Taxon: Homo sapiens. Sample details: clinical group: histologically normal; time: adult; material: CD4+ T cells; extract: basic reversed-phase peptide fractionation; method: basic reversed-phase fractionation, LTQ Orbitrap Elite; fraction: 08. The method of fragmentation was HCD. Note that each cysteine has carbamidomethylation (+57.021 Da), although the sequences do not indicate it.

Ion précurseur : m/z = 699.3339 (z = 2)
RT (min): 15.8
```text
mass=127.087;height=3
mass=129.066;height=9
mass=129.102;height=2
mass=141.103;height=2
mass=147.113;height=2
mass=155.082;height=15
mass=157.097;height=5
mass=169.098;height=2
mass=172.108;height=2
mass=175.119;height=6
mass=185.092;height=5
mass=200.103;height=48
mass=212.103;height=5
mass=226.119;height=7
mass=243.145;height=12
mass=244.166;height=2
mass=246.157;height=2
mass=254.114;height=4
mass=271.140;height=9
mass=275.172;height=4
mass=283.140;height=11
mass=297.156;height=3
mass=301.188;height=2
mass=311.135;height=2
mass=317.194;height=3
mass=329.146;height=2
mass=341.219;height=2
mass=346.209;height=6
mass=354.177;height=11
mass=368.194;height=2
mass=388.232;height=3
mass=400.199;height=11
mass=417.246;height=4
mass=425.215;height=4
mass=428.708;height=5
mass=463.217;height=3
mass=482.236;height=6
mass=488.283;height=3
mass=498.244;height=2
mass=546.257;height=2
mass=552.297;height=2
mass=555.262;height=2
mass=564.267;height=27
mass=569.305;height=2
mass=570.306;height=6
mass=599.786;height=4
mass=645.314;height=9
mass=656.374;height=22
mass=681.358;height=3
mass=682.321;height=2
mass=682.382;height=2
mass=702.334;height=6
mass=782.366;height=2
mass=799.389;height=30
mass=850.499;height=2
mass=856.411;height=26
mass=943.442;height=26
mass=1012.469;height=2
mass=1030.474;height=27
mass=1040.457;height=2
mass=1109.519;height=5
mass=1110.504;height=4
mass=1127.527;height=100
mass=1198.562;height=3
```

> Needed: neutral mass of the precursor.
By the relation M = (m/z − 1.00728) × 2, M is 1396.653 Da.

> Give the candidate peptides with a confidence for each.
GAAAPSSGPGPCAAAR
Confidence: 99%
Runners-up: none found

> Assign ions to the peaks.
127.087: internal-GP-CO, 129.066: b_2, 141.103: internal-AP-CO, 155.082: internal-GP, 157.097: internal-PS-CO, 169.098: internal-AP, 172.108: a_3, 175.119: y_1, 185.092: internal-PS, 200.103: b_3, 212.103: internal-GPG, 243.145: a_4, 246.157: y_2, 271.140: b_4, 317.194: y_3, 329.146: internal-PSSG, 368.194: b_5, 388.232: y_4, 400.199: y_8++, 428.708: y_9++, 463.217: y_10-H2O++, 555.262: y_12-H2O++, 564.267: y_12++, 599.786: y_13++, 645.314: y_6, 702.334: y_7, 782.366: y_8-NH3, 799.389: y_8, 856.411: y_9, 943.442: y_10, 1012.469: y_11-H2O, 1030.474: y_11, 1109.519: y_12-H2O, 1110.504: y_12-NH3, 1127.527: y_12, 1198.562: y_13